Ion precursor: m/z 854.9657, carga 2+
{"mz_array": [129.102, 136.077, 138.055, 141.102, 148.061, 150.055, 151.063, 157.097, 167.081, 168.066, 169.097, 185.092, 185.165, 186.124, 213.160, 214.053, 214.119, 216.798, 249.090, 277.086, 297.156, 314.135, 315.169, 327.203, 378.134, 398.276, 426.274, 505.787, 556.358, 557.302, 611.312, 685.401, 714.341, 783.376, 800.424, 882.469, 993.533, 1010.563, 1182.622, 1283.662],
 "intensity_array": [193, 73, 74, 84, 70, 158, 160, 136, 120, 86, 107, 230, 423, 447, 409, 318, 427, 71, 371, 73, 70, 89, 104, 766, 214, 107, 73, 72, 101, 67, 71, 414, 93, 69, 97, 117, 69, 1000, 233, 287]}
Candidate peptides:
1. IVNVTGDPIDERGPVK (99%)
Mods: none; Molecular formula: C74H125N21O25; Share of listed intensity explained: 66%; Backbone bonds with an ion: 8 of 15; Protein match: ATP synthase subunit beta (ALT_6873, A0AAN4PNT8); Protein positions: 133-148; Measured neutral mass: 1707.917 Da
Peak identities:
1010.563,y9
327.203,b3
186.124,int VN-CO
214.119,int VN
185.165,a2
685.401,y6
213.160,b2
1283.662,y12
1182.622,y11
129.102,y1-H2O
398.276,a4
315.169,int NVT
556.358,y5
800.424,y7
426.274,b4
505.787,y9^2+
611.312,int PIDER
297.156,int NVT-H2O
993.533,y9-NH3

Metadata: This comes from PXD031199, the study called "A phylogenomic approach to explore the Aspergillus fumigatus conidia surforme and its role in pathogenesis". Experimental condition: material: conidial surface peptides (trypsin shaving); medium: potato dextrose agar. The protein sample was treated with trypsin for digestion. Acquisition instrument: Q Exactive HF.